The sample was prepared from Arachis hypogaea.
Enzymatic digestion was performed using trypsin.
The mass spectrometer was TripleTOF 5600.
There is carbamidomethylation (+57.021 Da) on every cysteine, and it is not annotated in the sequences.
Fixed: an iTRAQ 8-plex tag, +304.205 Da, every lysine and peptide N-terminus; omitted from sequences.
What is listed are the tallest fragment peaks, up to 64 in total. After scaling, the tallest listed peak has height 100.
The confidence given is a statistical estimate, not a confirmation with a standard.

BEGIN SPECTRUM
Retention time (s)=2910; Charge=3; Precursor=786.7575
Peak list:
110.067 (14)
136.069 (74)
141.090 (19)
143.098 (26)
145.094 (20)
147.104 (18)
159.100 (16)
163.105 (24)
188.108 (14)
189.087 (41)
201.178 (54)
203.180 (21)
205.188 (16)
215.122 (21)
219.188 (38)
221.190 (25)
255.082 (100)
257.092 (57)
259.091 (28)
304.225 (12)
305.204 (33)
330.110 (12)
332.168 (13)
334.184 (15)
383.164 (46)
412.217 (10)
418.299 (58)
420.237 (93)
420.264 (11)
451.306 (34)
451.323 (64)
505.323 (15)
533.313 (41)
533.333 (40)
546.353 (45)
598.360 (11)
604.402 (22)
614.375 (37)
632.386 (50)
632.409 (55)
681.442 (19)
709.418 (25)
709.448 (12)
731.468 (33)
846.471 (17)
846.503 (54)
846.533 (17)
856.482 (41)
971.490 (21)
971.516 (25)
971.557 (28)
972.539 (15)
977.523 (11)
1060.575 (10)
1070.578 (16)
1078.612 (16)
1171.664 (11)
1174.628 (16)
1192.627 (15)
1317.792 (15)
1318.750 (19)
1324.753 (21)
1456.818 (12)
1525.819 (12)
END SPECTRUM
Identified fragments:
451.323,y1+
614.375,y2+
856.482,y4+
420.237,b1+
533.333,b2+
632.386,b3+
731.468,b4+
846.503,b5+
977.523,b6+
1192.627,b8+
1060.575,b7-H2O+
1174.628,b8-H2O+
505.323,a2+
604.402,a3+
Rank 1: DLVVDMTNFYNQYK
How sure: 0.99
Modifications: only the fixed ones | Elemental formula: C93[13C]14H164N24[15N]2O31S | Mass error: +13.5 ppm | Share of listed intensity explained: 27% | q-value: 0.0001 | Neutral mass: 2357.251 Da | Order not fixed by the main ion series: T7-N8, F9-Y10, N11-Q12